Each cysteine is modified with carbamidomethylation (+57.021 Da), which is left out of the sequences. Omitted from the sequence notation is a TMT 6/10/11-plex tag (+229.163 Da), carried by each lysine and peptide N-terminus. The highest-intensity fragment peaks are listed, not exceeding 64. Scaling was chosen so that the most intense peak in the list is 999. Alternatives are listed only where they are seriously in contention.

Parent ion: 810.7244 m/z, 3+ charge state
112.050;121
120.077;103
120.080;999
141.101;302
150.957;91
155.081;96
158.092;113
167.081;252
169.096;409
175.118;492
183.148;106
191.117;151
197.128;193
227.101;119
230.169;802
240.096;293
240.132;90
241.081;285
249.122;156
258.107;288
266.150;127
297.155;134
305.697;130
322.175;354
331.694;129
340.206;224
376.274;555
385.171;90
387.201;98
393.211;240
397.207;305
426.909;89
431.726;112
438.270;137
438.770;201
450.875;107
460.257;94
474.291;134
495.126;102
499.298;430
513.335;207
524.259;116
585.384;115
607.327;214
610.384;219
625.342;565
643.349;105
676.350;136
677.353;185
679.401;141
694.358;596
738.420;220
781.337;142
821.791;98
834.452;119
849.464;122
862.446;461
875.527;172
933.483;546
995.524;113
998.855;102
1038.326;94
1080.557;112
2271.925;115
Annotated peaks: 175.118: y1 | 499.298: y4 | 460.257: b2 | 607.327: b3 | 694.358: b4 | 862.446: b6 | 933.483: b7 | 1080.557: b8 | 158.092: y1-NH3 | 625.342: y6-H3PO4 | 738.420: y7-H3PO4 | 995.524: y9-H3PO4 | 676.350: b4-H2O | 834.452: a6 | 240.132: internal PAA | 387.201: internal PAAF | 120.080: immonium F | 230.169: cleaved tag
Candidates: {"TEFSPAAFEQEQLGS[+79.9663]PQVR": "confident"}
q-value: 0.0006
Taxon: Homo sapiens

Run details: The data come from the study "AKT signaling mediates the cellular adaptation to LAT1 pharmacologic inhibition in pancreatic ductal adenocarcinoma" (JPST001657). The origin of the sample is Homo sapiens. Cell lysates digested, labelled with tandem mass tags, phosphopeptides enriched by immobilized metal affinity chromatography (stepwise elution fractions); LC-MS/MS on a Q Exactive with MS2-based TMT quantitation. Peptides were produced with trypsin as the protease. Instrument for these spectra: Q Exactive.